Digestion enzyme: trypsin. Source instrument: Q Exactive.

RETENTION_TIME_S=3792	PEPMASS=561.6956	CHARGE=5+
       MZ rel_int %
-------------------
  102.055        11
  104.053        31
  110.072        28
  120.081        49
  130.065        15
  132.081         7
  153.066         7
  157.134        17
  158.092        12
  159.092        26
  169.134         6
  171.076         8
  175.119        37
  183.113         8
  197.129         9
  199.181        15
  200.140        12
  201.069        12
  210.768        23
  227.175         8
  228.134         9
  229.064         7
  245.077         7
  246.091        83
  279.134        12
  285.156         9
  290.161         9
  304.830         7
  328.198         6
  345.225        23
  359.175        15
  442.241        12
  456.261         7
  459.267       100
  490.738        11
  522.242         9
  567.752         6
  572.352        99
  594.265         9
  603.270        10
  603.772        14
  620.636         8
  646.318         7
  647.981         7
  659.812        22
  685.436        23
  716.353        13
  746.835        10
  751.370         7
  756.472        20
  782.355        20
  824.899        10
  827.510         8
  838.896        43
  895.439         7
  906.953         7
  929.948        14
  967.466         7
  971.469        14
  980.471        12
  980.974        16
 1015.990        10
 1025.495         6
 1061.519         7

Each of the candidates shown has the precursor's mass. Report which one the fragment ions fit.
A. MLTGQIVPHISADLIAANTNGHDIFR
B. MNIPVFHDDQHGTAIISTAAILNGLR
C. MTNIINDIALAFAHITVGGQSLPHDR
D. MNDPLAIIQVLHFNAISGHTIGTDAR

B

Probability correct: 0.99
Annotated peaks: 175.119 y1 +R, 345.225 y3 +GL, 459.267 y4 +N, 572.352 y5 +L, 685.436 y6 +I, 756.472 y7 +A, 827.510 y8 +A, 246.091 b2 +MN, 359.175 b3 +I, 746.835 b13(2+), 782.355 b14(2+) +A, 838.896 b15(2+) +I, 895.439 b16(2+) +I, 158.092 y1-NH3, 328.198 y3-NH3, 442.241 y4-NH3, 229.064 b2-NH3, 929.948 b17-H2O(2+), 980.471 b18-H2O(2+), 980.974 b18-NH3(2+), 1015.990 b19-H2O(2+), 169.134 int PV-CO, 197.129 int PV, 199.181 int II-CO, 200.140 int NI-CO, 227.175 int II, 228.134 int NI, 285.156 int LNG, 104.053 Imm-M, 110.072 Imm-H, 120.081 Imm-F